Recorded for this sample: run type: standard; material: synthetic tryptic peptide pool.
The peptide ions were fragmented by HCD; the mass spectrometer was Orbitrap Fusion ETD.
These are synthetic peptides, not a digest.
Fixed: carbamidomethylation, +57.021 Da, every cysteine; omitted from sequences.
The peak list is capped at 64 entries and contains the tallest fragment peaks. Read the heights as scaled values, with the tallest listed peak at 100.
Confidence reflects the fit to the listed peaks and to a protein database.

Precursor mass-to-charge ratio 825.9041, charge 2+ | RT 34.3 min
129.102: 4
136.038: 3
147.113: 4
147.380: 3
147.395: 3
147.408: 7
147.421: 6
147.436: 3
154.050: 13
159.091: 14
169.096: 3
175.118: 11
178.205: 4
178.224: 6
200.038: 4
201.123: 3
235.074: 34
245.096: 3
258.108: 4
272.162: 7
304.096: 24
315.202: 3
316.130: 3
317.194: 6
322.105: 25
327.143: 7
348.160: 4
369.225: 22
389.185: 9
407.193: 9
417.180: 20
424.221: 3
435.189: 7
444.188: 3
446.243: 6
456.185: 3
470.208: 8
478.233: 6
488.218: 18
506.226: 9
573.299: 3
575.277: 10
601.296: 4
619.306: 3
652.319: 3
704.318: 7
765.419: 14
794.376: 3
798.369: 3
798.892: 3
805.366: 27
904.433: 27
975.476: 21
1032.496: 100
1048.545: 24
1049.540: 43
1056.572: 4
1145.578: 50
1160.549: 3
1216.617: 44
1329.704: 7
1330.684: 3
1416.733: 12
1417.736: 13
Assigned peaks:
mz,ion
1032.496,y10
1145.578,y11
1216.617,y12
235.074,b2
805.366,y7
904.433,y8
322.105,b3
304.096,b3-H2O
975.476,y9
417.180,b4-H2O
488.218,b5-H2O
1417.736,y14 M+1
1416.733,y14
175.118,y1
575.277,y5
506.226,b5
407.193,a4
272.162,internal SLA
704.318,y6
1329.704,y13
435.189,b4
478.233,a5
317.194,y3
601.296,b6-H2O
348.160,internal M[Oxidation]SL
258.108,b3-CH4SO
201.123,internal SL
573.299,y11++
619.306,b6
Proposed sequence: SM[Oxidation]SLALGAVTEEEAAR (prob. 0.99)
Mods: oxidation on M2
Chemical formula: C67H115N19O27S
Theoretical neutral mass: 1649.7931 Da
Intensity explained: 68%
Cleavages seen: 12 of 15
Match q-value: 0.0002
Precursor neutral mass: 1649.794 Da
Stretches of unproven order: S1-M2